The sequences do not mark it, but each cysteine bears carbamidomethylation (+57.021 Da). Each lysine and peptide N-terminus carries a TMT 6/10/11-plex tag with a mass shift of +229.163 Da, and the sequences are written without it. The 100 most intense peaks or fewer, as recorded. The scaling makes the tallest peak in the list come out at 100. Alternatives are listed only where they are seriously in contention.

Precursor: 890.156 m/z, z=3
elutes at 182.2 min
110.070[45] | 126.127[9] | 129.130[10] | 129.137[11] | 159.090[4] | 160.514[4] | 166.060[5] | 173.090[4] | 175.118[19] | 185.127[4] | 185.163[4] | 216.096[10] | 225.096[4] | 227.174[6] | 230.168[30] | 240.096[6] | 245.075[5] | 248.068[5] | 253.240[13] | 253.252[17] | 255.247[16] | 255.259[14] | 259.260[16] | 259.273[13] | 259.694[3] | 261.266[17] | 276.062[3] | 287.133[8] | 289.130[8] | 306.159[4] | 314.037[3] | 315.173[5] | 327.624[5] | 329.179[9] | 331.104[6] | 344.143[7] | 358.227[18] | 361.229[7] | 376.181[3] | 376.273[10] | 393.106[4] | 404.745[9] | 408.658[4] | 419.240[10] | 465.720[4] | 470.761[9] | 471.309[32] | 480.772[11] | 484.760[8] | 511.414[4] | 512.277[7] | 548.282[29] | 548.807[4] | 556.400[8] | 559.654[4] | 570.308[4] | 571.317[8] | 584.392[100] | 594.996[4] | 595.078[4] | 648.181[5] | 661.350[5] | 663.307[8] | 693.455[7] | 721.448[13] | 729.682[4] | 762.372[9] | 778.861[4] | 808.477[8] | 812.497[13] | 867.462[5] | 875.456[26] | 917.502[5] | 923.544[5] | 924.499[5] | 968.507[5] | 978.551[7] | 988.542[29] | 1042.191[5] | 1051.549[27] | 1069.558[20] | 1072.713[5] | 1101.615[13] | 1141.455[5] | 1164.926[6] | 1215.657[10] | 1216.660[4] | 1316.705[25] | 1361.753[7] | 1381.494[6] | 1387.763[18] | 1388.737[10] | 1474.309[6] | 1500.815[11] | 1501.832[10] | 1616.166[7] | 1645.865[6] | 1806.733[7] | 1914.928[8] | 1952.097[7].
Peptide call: QLLHSCTVIATNLLLVDEIMR
Confidence in the match: 0.99
Also possible: none close
Mods: only the fixed ones
Bonds covered: 19 of 20
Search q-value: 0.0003
Precursor neutral mass: 2667.446 Da
Residues the ladder does not order: V8-I9
Fragment assignments:
H immonium 110.070
reporter 126.127
reporter 129.130
reporter 129.137
int AT 173.090
y_1 175.118
int IA 185.127
int TN 216.096
int HS 225.096
int LL 227.174
whole tag 230.168
int DE 245.075
int SC 248.068
int ATN 287.133
y_2-NH3 289.130
y_2 306.159
int TNL 329.179
int VDE 344.143
b_1 358.227
b_4++ 361.229
b_5++ 404.745
y_3 419.240
b_2 471.309
b_6++ 484.760
y_4 548.282
a_3 556.400
b_3 584.392
y_5 663.307
a_4 693.455
b_4 721.448
y_6 762.372
b_5 808.477
y_7 875.456
b_6 968.507
y_8 988.542
b_7-H2O 1051.549
b_7 1069.558
y_9 1101.615
y_10 1215.657
y_10 M+1 1216.660
y_11 1316.705
y_12 1387.763

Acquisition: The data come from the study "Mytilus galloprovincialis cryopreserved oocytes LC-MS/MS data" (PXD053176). Organism of origin: Mytilus galloprovincialis. Recorded for this sample: material: oocytes; multiplexed conditions: seawater control, DMSO 1.5 M, ethylene glycol 1.5 M, each cryoprotectant with flash freezing or monitored slow freezing; fraction: 7. For digestion, trypsin was used. Acquisition instrument: LTQ Orbitrap Elite.